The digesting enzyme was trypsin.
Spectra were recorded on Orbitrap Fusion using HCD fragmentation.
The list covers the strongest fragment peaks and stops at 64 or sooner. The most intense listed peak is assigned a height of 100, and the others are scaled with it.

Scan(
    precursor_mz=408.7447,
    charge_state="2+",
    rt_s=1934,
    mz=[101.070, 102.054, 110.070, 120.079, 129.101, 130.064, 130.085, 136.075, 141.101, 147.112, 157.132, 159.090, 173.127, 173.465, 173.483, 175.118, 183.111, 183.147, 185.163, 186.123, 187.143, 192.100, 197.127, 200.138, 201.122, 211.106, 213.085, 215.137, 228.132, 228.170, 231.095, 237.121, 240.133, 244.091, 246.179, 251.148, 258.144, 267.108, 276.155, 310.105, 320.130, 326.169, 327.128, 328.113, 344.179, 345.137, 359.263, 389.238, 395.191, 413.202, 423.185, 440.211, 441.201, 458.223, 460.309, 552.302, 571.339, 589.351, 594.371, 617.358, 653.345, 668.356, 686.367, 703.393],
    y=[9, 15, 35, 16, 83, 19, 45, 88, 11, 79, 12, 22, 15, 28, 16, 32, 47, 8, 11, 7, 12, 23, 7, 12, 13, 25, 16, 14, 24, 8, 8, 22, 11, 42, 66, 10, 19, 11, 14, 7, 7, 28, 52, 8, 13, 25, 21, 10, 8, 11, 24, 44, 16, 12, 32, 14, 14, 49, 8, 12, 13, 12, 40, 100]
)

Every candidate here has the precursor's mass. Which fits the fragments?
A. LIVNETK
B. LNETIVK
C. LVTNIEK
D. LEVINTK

Pick B, LNETIVK.

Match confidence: 99%
Identified fragments: {"102.05": "E immonium", "129.10": "y1-H2O", "130.09": "y1-NH3", "147.11": "y1", "200.14": "a2", "211.11": "b2-NH3", "228.13": "b2", "228.17": "y2-H2O", "246.18": "y2", "326.17": "internal-ETI-H2O", "327.13": "internal-NET-H2O", "344.18": "internal-ETI", "345.14": "internal-NET", "359.26": "y3", "440.21": "b4-H2O", "458.22": "b4", "460.31": "y4", "571.34": "y5-H2O", "589.35": "y5", "653.35": "b6-NH3", "686.37": "y6-NH3", "703.39": "y6"}